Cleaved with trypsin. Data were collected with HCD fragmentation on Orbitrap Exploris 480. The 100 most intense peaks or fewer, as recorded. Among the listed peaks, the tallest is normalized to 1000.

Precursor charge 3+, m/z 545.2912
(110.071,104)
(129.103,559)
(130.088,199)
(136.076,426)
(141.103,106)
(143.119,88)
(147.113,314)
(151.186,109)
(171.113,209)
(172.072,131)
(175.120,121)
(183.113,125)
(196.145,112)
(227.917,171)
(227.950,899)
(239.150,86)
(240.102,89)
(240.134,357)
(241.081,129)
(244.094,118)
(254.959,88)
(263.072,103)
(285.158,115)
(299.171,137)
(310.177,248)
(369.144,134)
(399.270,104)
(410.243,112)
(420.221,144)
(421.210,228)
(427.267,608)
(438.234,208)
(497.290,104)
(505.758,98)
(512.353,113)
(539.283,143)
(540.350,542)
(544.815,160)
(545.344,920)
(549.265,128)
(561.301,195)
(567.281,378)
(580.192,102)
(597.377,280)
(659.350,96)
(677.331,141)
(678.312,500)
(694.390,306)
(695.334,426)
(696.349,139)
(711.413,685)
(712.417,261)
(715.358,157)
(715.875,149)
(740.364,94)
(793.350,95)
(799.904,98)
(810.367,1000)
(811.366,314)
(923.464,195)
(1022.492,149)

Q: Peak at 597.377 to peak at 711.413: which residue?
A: The gap comes to 114.036. The residue that fits is asparagine (N), residue mass 114.043.

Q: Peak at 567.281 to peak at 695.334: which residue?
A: Gap 128.053: glutamine (Q), residue mass 128.059.

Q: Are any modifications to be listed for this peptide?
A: No reportable modification.

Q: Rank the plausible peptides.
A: KQAVIGNLDQEQYK - firm

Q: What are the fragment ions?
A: 129.103 -> y1-18; 130.088 -> y1-17; 136.076 -> imm Y; 143.119 -> int. AV-28; 147.113 -> y1; 171.113 -> int. AV; 172.072 -> int. GN; 239.150 -> b2-18; 240.134 -> b2-17; 244.094 -> int. DQ; 285.158 -> int. IGN; 299.171 -> int. QAV; 310.177 -> y2; 399.270 -> a4; 410.243 -> b4-17; 421.210 -> y3-17; 427.267 -> b4; 438.234 -> y3; 512.353 -> a5; 539.283 -> prec-18^3; 540.350 -> b5; 549.265 -> y4-18; 567.281 -> y4; 597.377 -> b6; 677.331 -> y5-18; 678.312 -> y5-17; 694.390 -> b7-17; 695.334 -> y5; 711.413 -> b7; 712.417 -> b7 13C; 793.350 -> y6-17; 810.367 -> y6; 811.366 -> y6 13C; 923.464 -> y7

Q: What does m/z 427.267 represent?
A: m/z 427.267 is b4: the first 4 residues (KQAV), charge 1+.

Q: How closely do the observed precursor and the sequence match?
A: The theoretical m/z is 545.2897, which gives an error of +2.8 ppm.

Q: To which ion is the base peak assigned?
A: The ion observed at m/z 810.367 is y6. It represents the last 6 residues (DQEQYK), charge 1+.